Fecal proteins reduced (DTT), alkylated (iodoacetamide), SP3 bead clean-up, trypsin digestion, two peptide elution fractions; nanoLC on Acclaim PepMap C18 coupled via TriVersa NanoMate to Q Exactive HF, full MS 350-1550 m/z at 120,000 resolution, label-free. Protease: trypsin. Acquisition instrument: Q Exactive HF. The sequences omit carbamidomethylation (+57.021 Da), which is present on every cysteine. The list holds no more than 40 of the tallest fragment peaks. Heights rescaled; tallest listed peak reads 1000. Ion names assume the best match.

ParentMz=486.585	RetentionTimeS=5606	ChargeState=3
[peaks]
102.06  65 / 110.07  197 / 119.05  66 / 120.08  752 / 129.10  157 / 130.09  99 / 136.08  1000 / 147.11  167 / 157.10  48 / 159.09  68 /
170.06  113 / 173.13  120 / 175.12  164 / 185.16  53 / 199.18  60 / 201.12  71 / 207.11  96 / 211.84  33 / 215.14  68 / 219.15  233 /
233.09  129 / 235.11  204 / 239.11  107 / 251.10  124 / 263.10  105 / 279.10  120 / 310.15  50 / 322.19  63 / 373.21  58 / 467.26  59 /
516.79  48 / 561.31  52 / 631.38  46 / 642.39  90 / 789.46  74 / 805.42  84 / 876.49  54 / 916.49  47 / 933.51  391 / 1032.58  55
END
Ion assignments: {"102.06": "Imm-E", "120.08": "Imm-F", "129.10": "y1-H2O", "130.09": "y1-NH3", "136.08": "Imm-Y", "147.11": "y1", "157.10": "internal VG", "207.11": "internal SF-CO", "235.11": "internal SF", "251.10": "a2", "263.10": "internal DF", "279.10": "b2", "373.21": "y3", "467.26": "y8++", "516.79": "y9++", "642.39": "y5", "789.46": "y6", "876.49": "y7", "916.49": "y8-NH3", "933.51": "y8", "1032.58": "y9"}
Hits:
- YDFVGSFLRPEK	0.99
Monoisotopic mass: 1456.7351 Da
Share of listed intensity explained: 68%
Bond coverage: 8 of 11
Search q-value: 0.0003